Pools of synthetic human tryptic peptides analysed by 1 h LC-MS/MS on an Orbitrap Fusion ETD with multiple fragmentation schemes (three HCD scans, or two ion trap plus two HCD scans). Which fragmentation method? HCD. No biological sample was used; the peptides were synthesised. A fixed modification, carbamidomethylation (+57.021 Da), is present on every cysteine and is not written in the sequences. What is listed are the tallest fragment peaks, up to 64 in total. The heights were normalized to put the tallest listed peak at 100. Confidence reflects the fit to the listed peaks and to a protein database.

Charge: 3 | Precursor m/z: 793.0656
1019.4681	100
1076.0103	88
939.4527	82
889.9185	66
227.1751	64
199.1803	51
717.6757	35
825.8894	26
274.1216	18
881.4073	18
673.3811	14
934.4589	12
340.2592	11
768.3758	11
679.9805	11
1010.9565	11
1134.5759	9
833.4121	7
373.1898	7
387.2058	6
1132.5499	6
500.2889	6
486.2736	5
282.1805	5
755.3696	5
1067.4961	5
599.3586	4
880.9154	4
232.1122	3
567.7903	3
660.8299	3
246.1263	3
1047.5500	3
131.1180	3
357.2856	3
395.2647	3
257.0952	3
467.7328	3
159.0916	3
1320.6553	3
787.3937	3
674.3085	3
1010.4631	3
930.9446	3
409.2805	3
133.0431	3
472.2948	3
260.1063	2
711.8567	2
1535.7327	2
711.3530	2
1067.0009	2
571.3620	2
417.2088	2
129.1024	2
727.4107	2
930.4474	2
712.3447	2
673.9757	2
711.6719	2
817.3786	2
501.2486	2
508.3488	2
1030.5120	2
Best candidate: LLLCVQDNTWSITCPLCRK (99%)
Modifications: only the fixed ones | Elemental formula: C102H169N29O30S3 | Calculated monoisotopic mass: 2376.1752 Da | Precursor error: -0.1 ppm | Bonds covered: 14 of 18 | Neutral mass: 2376.175 Da | Residues the ladder does not order: P15-K19
Ion assignments:
y5 673.3811
y6 833.4121
y6^2 417.2088
y7 934.4589
y7^2 467.7328
y8 1047.5500
y9 1134.5759
y9^2 567.7903
y10 1320.6553
y10^2 660.8299
y11^2 711.3530
y12 1535.7327
y12^2 768.3758
y13^2 825.8894
y14^2 889.9185
y15^2 939.4527
y16^2 1019.4681
y16^3 679.9805
y17^2 1076.0103
y17^3 717.6757
y18^2 1132.5499
y18^3 755.3696
b2 227.1751
b3 340.2592
b4 500.2889
b5 599.3586
b6 727.4107
y1-18 129.1024
y8-17 1030.5120
y13-17^2 817.3786
y14-18^2 880.9154
y14-17^2 881.4073
y15-18^2 930.4474
y15-17^2 930.9446
y16-18^2 1010.4631
y16-17^2 1010.9565
y17-18^2 1067.0009
y17-17^2 1067.4961
a2 199.1803
a4 472.2948
a5 571.3620
prec-17^3 787.3937
internal CV-28 232.1122
internal LC-28 246.1263
internal CV 260.1063
internal LC 274.1216
internal LCV 373.1898
internal LLC 387.2058
internal LLCV 486.2736
internal LCVQ 501.2486
imm(C(cam)) 133.0431
imm(W) 159.0916
y11^2 M+1 711.8567